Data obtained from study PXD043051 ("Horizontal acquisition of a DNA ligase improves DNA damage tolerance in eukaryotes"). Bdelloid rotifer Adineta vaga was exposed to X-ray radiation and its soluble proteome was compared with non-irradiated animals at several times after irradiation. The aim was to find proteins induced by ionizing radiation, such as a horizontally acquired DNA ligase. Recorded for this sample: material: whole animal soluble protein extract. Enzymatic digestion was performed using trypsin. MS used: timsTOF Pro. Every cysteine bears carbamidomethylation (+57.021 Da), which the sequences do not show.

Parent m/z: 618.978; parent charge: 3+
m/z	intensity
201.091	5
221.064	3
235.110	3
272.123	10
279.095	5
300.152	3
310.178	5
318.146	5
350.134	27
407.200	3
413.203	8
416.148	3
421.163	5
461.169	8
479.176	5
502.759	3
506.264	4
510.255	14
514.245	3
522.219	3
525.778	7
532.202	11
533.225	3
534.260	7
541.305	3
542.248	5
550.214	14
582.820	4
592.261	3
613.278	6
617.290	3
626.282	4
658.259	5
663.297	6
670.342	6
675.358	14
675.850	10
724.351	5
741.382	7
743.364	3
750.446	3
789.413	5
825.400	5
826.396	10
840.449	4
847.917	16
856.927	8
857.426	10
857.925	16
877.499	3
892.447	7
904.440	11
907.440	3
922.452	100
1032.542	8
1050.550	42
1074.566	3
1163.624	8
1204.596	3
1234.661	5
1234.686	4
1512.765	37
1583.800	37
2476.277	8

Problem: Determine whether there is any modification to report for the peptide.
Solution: Modifications to report: none.

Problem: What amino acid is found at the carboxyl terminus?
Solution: K, that is, lysine.

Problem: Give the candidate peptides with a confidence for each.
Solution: AAEAYDAIKPTVDEAYK
Estimated confidence: 99%

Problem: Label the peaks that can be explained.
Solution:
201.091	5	none
221.064	3	none
235.110	3	internal AY
272.123	10	b3
279.095	5	none
300.152	3	none
310.178	5	y2
318.146	5	none
350.134	27	internal AYD
407.200	3	none
413.203	8	y7^2+
416.148	3	none
421.163	5	none
461.169	8	none
479.176	5	internal EAYD
502.759	3	none
506.264	4	none
510.255	14	y4
514.245	3	none
522.219	3	none
525.778	7	y9^2+
532.202	11	none
533.225	3	none
534.260	7	none
541.305	3	none
542.248	5	internal PTVDE
550.214	14	none
582.820	4	none
592.261	3	none
613.278	6	none
617.290	3	none
626.282	4	none
658.259	5	none
663.297	6	none
670.342	6	none
675.358	14	y12^2+
675.850	10	none
724.351	5	y6
741.382	7	none
743.364	3	none
750.446	3	none
789.413	5	none
825.400	5	y7
826.396	10	none
840.449	4	none
847.917	16	y15-H2O^2+
856.927	8	y15^2+
857.426	10	y15^2+ M+1
857.925	16	y15^2+ M+2
877.499	3	none
892.447	7	y16^2+
904.440	11	y8-H2O
907.440	3	none
922.452	100	y8
1032.542	8	y9-H2O
1050.550	42	y9
1074.566	3	none
1163.624	8	y10
1204.596	3	none
1234.661	5	y11
1234.686	4	none
1512.765	37	y13
1583.800	37	y14
2476.277	8	none

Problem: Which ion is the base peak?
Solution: Peak m/z 922.452 -> y8: the last 8 residues (PTVDEAYK), charge 1+.

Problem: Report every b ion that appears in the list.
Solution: b3.